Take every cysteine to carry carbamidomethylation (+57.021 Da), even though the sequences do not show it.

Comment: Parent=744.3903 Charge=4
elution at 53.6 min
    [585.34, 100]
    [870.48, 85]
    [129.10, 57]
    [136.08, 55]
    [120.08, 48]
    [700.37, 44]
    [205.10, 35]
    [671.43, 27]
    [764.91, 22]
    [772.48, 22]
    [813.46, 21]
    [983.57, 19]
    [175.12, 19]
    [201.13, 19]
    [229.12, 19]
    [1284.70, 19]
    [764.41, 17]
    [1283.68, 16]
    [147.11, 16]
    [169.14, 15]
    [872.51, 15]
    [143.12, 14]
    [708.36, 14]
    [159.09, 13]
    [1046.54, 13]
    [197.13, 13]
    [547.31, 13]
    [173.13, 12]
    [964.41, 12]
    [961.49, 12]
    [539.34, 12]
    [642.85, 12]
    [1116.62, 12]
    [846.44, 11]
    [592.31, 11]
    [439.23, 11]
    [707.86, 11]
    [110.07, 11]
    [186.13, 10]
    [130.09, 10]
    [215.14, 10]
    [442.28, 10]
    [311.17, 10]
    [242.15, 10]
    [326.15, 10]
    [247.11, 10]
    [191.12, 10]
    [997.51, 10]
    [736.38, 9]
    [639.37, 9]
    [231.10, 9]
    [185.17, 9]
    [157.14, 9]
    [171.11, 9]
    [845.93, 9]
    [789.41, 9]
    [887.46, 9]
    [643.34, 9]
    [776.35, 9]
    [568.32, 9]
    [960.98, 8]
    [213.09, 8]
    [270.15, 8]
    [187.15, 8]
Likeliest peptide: AFKEGNYKLAYELYTEALGIDPNNIK, 0.90
PTMs: none
Molecular formula: C137H208N32O42
Monoisotopic mass: 2973.5124 Da
Matched intensity: 63%
Source protein: DnaJ homolog subfamily C member 7 (DNAJC7, Q99615)
Protein positions: 266-291
Observed mass: 2973.532 Da
Order not fixed by the main ion series: A1-Y11, T15-E16, P22-I25
Marked peaks:
585.34  y5
870.48  y8
129.10  y1-H2O
136.08  immonium Y
120.08  immonium F
700.37  y6
764.91  b13++ iso1
813.46  y7
983.57  y9
201.13  ID-CO internal
229.12  ID internal
1284.70  y12
764.41  b13++
147.11  y1
143.12  LG-CO internal
708.36  b12++ iso1
642.85  y12++
439.23  PNNI internal
707.86  b12++
130.09  y1-NH3
242.15  ALG internal
326.15  PNN internal
191.12  a2
231.10  TE internal
171.11  LG internal
845.93  b14++
887.46  b15-H2O++
643.34  b11++
568.32  y5-NH3
960.98  b16++
213.09  DP internal

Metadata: The analysed material came from Homo sapiens. For digestion, trypsin was used. Note that fragmentation was by HCD.